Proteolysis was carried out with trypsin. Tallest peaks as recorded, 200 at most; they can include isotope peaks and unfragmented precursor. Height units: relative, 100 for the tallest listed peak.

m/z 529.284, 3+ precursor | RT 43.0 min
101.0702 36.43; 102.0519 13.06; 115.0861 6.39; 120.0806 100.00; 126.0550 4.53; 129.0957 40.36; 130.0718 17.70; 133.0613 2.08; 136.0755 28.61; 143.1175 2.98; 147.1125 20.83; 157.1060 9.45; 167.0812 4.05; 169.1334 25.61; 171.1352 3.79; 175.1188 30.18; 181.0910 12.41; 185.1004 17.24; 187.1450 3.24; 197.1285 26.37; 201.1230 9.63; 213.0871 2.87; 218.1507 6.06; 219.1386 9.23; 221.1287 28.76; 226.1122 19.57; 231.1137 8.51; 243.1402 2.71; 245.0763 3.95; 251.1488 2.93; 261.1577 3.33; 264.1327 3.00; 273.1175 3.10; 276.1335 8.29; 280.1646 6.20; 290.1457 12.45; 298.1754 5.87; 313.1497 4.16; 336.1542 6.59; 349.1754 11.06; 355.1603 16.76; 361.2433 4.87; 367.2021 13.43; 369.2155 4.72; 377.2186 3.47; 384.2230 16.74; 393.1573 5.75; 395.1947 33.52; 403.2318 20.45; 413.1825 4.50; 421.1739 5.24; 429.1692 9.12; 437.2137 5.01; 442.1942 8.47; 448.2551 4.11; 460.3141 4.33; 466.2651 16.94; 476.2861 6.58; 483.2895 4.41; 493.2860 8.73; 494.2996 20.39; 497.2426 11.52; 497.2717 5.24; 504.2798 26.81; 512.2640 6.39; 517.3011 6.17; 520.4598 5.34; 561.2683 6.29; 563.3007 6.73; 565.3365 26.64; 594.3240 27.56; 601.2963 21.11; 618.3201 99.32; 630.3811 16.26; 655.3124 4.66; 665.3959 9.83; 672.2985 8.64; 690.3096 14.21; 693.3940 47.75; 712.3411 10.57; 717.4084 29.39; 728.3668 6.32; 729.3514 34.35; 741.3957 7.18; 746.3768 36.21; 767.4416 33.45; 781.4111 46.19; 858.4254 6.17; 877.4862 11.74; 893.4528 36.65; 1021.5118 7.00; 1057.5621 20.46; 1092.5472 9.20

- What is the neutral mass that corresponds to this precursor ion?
  The neutral mass is 1584.830 Da, from (m/z − 1.00728) × 3.

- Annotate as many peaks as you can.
  175.12 y1, 290.15 y2, 403.23 y3, 504.28 y4, 618.32 y5, 746.38 y6, 893.45 y7, 1021.51 y8, 1092.55 y9, 197.13 b2, 494.30 b5, 565.34 b6, 693.39 b7, 273.12 y2-NH3, 601.30 y5-NH3, 728.37 y6-H2O, 729.35 y6-NH3, 476.29 b5-H2O, 169.13 a2, 665.40 a7, 201.12 internal SI, 276.13 internal QF, 280.16 internal PSI-H2O, 298.18 internal PSI, 369.22 internal PSIA, 466.27 internal PPSIA, 497.27 internal PSIAQ, 594.32 internal PPSIAQ, 101.07 immonium Q, 120.08 immonium F

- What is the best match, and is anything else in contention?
  VPPSIAQFQNTLDR
Conf.: 0.99
Another precursor seems to contribute: TFSPQEISSM(ox)VLTK (3+), giving 147.11 y1, 336.15 b3, 361.24 y3, 460.31 y4, 561.27 b5, 690.31 b6, 781.41 y7